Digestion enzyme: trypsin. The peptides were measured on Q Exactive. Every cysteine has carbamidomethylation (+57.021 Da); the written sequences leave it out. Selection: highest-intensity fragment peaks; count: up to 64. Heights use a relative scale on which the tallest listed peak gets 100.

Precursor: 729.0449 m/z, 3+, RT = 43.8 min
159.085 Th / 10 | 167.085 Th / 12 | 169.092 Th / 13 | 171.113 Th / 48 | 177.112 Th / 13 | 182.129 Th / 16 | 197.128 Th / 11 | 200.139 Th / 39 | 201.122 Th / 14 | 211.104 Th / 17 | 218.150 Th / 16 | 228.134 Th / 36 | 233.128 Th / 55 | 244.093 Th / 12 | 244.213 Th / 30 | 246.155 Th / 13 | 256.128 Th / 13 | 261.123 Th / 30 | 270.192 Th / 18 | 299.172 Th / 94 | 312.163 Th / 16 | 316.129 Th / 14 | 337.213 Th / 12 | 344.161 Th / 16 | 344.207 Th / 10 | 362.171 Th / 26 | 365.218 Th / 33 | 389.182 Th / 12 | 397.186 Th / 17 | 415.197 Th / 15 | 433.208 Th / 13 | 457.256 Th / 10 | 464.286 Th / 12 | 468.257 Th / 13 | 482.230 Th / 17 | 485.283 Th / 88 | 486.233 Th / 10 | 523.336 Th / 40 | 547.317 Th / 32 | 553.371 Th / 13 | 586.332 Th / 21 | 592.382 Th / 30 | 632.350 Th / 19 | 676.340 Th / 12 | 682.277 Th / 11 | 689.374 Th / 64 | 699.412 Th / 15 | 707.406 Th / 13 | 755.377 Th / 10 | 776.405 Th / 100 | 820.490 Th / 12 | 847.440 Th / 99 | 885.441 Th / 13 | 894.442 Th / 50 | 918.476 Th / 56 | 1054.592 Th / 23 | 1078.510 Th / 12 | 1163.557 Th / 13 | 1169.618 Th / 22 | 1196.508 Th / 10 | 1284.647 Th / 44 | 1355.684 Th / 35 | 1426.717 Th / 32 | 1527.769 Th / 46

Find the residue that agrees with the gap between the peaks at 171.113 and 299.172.
Delta = 128.059; match: glutamine (Q) (residue mass 128.059).

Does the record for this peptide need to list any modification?
None to report.

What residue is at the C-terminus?
Lysine (K)

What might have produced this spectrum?
AVQVPYTAADDSFLDKVFAK
Assignment confidence: high

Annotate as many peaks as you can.
m/z 218.150: y2
m/z 365.218: y3
m/z 464.286: y4
m/z 592.382: y5
m/z 707.406: y6
m/z 820.490: y7
m/z 1054.592: y9
m/z 1169.618: y10
m/z 1284.647: y11
m/z 1355.684: y12
m/z 1426.717: y13
m/z 1527.769: y14
m/z 894.442: y16^2+
m/z 171.113: b2
m/z 299.172: b3
m/z 200.139: y2-H2O
m/z 201.122: y2-NH3
m/z 755.377: y14-H2O^2+
m/z 885.441: y16-H2O^2+
m/z 344.161: internal PYT-H2O
m/z 362.171: internal PYT
m/z 433.208: internal PYTA

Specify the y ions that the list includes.
y2, y3, y4, y5, y6, y7, y9, y10, y11, y12, y13, y14 and y16.